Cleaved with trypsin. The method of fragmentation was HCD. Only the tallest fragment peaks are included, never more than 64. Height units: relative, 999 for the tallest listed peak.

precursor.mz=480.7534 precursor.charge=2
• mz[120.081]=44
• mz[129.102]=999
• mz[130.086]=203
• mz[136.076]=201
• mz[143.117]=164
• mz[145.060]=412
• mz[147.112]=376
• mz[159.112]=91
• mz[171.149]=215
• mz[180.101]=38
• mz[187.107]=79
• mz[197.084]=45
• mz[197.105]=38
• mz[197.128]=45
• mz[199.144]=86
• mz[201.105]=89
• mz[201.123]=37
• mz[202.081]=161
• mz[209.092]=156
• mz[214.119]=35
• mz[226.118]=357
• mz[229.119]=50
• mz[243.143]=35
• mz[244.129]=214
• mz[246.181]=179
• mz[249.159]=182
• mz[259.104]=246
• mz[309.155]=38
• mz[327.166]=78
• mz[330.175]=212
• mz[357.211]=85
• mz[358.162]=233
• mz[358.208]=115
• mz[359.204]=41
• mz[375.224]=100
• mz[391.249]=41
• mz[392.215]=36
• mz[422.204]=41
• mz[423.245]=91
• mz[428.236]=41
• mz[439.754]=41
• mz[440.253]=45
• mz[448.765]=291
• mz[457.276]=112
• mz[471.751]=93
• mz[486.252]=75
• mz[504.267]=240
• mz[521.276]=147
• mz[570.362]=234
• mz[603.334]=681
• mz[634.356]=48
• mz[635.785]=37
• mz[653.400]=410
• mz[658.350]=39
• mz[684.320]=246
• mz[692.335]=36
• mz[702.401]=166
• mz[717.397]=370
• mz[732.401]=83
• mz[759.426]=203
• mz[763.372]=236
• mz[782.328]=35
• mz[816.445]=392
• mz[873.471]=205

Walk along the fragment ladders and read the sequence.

A neutral mass of 959.492 Da follows from the precursor at m/z 480.7534 with charge 2+.

For the y series, read from the C-terminus and start from water plus a proton (19.018):
y1 147.112: +128.094 = K
y2 246.181: +99.069 = V
y3 375.224: +129.043 = E
y4 504.267: +129.043 = E
y5 603.334: +99.067 = V
y6 702.401: +99.067 = V
y7 759.426: +57.025 = G
y8 816.445: +57.019 = G
y9 873.471: +57.026 = G
Subtracting the last y ion from MH+: 87.03 = S

We read the b series from the N-terminus, starting from a proton (1.007):
b2 145.060: +144.053 = a gap that could be G + S
b3 202.081: +57.021 = G
b4 259.104: +57.023 = G

Calculated mass 959.492 Da; matched peptide SGGGVVEEVK.

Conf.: 99%
Explained peaks: 129.102 -> y1-H2O, 130.086 -> y1-NH3, 145.060 -> b2, 147.112 -> y1, 202.081 -> b3, 214.119 -> int. GGV, 246.181 -> y2, 259.104 -> b4, 357.211 -> y3-H2O, 358.162 -> int. VEE, 375.224 -> y3, 428.236 -> y9-H2O++, 471.751 -> precursor-H2O++, 486.252 -> y4-H2O, 504.267 -> y4, 603.334 -> y5, 702.401 -> y6, 759.426 -> y7, 816.445 -> y8, 873.471 -> y9